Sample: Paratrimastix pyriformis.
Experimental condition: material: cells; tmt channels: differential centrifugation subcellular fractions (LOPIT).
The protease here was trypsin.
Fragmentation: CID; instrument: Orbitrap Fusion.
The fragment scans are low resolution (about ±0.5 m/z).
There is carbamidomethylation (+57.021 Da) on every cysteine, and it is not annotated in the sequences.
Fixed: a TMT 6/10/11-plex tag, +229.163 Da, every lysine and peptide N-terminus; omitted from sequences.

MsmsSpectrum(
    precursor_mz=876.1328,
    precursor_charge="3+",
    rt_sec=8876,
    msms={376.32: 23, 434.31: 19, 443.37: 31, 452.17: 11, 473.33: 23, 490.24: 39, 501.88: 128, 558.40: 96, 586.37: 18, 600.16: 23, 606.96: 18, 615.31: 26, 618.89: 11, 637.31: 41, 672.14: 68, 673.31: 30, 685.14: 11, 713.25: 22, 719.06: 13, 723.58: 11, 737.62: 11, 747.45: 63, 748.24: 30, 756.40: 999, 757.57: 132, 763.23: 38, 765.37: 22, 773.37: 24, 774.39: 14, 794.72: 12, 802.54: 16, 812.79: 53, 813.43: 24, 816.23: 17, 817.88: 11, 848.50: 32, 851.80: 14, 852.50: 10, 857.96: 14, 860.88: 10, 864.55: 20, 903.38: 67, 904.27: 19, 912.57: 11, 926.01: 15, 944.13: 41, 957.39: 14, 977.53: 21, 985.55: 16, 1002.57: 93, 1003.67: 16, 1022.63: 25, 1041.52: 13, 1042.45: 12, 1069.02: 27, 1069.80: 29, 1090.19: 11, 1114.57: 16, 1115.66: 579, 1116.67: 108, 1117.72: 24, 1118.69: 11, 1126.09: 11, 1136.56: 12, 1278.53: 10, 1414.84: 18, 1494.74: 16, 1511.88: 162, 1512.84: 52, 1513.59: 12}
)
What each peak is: 376.32 (y_1 +K) | 490.24 (y_2 +N) | 637.31 (y_3 +F) | 765.37 (y_4 +Q) | 1511.88 (y_10) | 756.40 (y_10^2) | 812.79 (y_11^2 +I) | 977.53 (y_14^2 +TEV) | 903.38 (b_6) | 1002.57 (b_7 +V) | 501.88 (b_7^2) | 1115.66 (b_8 +I) | 558.40 (b_8^2 or a_3) | 904.27 (b_6+i) | 1003.67 (b_7+i) | 1116.67 (b_8+i) | 1512.84 (y_10+i)
Leading candidate: ENLSTEVIPPEFEFQFNK (almost certain, 99%)
Formula: C116[13C]8H186N24[15N]2O36; Monoisotopic mass: 2625.3732 Da; Explained intensity: 68%; Protein: Adaptor protein complex 1/2 (AP-1/2) (PAPYR_2423, A0ABQ8UQC8); Protein positions: 730-747; Organism: Paratrimastix pyriformis; Neutral mass: 2625.377 Da; Cleavage: one end was not made by the enzyme; Order not shown by the fragments: E1-S4, T5-E6, P9-F14